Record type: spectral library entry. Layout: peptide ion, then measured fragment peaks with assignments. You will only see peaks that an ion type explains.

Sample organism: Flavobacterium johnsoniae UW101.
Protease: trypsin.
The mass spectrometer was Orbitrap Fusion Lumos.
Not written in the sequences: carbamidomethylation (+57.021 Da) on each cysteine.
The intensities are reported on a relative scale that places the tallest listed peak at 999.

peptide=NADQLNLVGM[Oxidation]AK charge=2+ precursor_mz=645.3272
129.102 54 y1-H2O
147.112 87 y1
158.092 860 a2
169.060 155 b2-NH3
186.087 870 b2
187.071 48 internal AD
200.139 48 y2-H2O
218.149 162 y2
228.134 87 internal LN
244.092 248 internal DQ
283.103 95 b3-H2O
284.087 159 b3-NH3
301.114 240 b3
315.129 102 internal ADQ
358.208 404 y4-CH4SO
365.184 131 y3
412.146 75 b4-NH3
422.206 999 y4
429.172 233 b4
457.276 255 y5-CH4SO
521.274 627 y5
525.230 69 b5-NH3
542.256 130 b5
570.360 179 y6-CH4SO
634.358 416 y6
639.272 50 b6-NH3
684.402 529 y7-CH4SO
731.374 94 y7-NH3
748.400 925 y7
752.356 61 b7-NH3
769.383 49 b7
797.486 418 y8-CH4SO
844.458 55 y8-NH3
861.483 603 y8
925.544 169 y9-CH4SO
972.517 186 y9-NH3
989.541 245 y9
1040.569 378 y10-CH4SO
1087.545 65 y10-NH3
1104.568 493 y10
Est. probability: 0.99

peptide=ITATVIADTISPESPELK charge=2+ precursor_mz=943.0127
185.165 238 internal VI-CO
187.143 133 a2
197.128 299 b2-H2O
201.123 271 internal TV
213.159 343 internal VI
215.139 303 b2
227.103 112 internal PE
243.133 155 internal EL
256.130 375 internal TAT-H2O
260.197 175 y2
268.166 241 b3-H2O
274.139 140 internal TAT
314.134 193 internal SPE
340.185 113 internal PEL
369.213 245 b4-H2O
373.208 144 internal TATV
387.224 175 b4
458.297 191 a5
468.281 403 b5-H2O
486.293 935 b5
540.229 164 internal PESPE
573.326 341 y5
799.420 999 y7
886.452 705 y8
1100.581 320 y10
1215.608 598 y11
1286.650 735 y12
1399.728 516 b14
Est. probability: 0.99

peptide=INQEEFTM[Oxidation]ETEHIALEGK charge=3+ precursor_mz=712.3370
186.124 218 y2-H2O
200.139 211 a2
204.134 999 y2
211.107 240 b2-NH3
228.134 698 b2
243.109 323 internal NQ
258.109 182 internal QE
315.167 363 y3-H2O
333.177 418 y3
339.168 224 b3-NH3
356.194 190 b3
372.151 207 internal NQE
446.261 392 y4
517.298 890 y5
630.381 477 y6
637.305 290 y11^2
655.833 204 y12-CH4SO^2
678.826 194 y12-H2O^2
687.833 509 y12^2
729.369 199 y13-CH4SO^2
761.366 515 y13^2
767.442 448 y7
890.406 282 y15^2
896.482 355 y8
945.431 189 y16-H2O^2
997.534 552 y9
1126.572 570 y10
1209.605 192 y11-CH4SO
1273.607 194 y11
1310.661 296 y12-CH4SO
Est. probability: 0.99